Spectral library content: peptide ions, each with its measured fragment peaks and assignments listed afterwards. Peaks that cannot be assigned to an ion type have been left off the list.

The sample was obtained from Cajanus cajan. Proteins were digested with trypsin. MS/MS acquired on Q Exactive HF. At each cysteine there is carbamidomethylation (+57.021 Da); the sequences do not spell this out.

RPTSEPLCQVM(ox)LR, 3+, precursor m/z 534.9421
133.043 127 immonium C(cam)
158.093 148 y1-NH3
175.119 660 y1
254.162 43 b2
288.203 46 y2
334.673 38 b6 2+
371.239 60 y3-CH4SO
424.231 37 b4-H2O
435.239 111 y3
442.240 38 b4
470.310 192 y4-CH4SO
543.289 196 a5
571.284 999 b5
598.368 286 y5-CH4SO
662.366 199 y5
668.343 254 b6
753.425 370 a7
758.399 524 y6-CH4SO
781.424 328 b7
822.392 215 y6
871.480 53 y7-CH4SO
How sure: confident

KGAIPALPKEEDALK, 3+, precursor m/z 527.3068
130.086 463 y1-NH3
147.113 421 y1
169.097 704 b2-NH3
186.124 54 b2
240.134 528 b3-NH3
242.186 303 y2-H2O
257.160 85 b3
260.196 132 y2
282.181 338 internal-AIP
331.235 224 y3
342.250 234 a4
353.218 339 b4-NH3
355.197 103 internal-PKE
370.245 519 b4
446.262 85 y4
465.251 319 y8 2+
510.340 130 a6
521.307 176 precursor-H2O 3+
521.794 76 y9 2+
538.334 619 b6
575.306 156 y5
599.267 280 internal-PKEED
605.838 278 y11 2+
623.423 145 a7
651.418 370 b7
670.305 353 internal-PKEEDA
686.336 142 y6-H2O
704.345 377 y6
832.442 265 y7
929.494 999 y8
1042.578 106 y9
1113.610 53 y10
1210.668 188 y11
How sure: confident

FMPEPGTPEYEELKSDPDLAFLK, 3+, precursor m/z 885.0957
136.076 126 immonium Y
147.113 152 y1
251.121 426 a2
256.129 264 internal-PGT
260.197 234 y2
279.116 58 b2
407.265 190 y3
478.300 59 y4
482.224 64 internal-PEPGT
519.209 52 internal-PEYE
544.274 57 internal-PDLAF
591.386 196 y5
648.252 122 internal-PEYEE
803.465 597 y7
834.431 58 y14 2+
918.492 59 y8
947.479 999 y16 2+
998.001 49 y17 2+
1005.524 342 y9
1066.037 57 y19-H2O 2+
1066.536 111 y19-H2O 2+ isotope
1075.037 563 y19 2+
1133.620 172 y10
1246.694 134 y11
1375.741 56 y12
1504.782 47 y13
1667.856 57 y14
1893.946 126 y16
How sure: confident